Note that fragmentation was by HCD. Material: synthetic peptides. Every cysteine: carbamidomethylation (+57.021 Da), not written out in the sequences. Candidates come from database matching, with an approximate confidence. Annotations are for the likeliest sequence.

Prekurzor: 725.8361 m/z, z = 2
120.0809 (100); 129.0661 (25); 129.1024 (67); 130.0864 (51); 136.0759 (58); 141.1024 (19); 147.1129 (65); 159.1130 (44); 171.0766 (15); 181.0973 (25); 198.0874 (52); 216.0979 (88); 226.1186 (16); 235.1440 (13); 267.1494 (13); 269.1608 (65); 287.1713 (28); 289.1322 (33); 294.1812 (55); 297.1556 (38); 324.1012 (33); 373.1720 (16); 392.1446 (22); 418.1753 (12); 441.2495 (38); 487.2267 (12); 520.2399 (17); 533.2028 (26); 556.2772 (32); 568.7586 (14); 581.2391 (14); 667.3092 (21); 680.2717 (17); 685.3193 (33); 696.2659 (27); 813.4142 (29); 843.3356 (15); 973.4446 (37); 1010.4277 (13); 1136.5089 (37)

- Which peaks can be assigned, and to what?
  120.0809 = F immonium, 129.0661 = b2, 129.1024 = y1-H2O, 130.0864 = y1-NH3, 136.0759 = Y immonium, 147.1129 = y1, 198.0874 = b3-H2O, 216.0979 = b3, 289.1322 = internal CK, 294.1812 = y2, 297.1556 = b4-H2O, 324.1012 = internal YC, 373.1720 = internal KED, 392.1446 = internal EDF, 418.1753 = internal CKE, 441.2495 = y3, 487.2267 = y7(2+), 520.2399 = internal KEDF, 533.2028 = internal CKED, 556.2772 = y4, 568.7586 = y8(2+), 581.2391 = internal YCKE, 667.3092 = y5-H2O, 685.3193 = y5, 813.4142 = y6, 973.4446 = y7, 1010.4277 = b9, 1136.5089 = y8

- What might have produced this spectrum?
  {"AGSVYCKEDFFK": "firm, 99%"}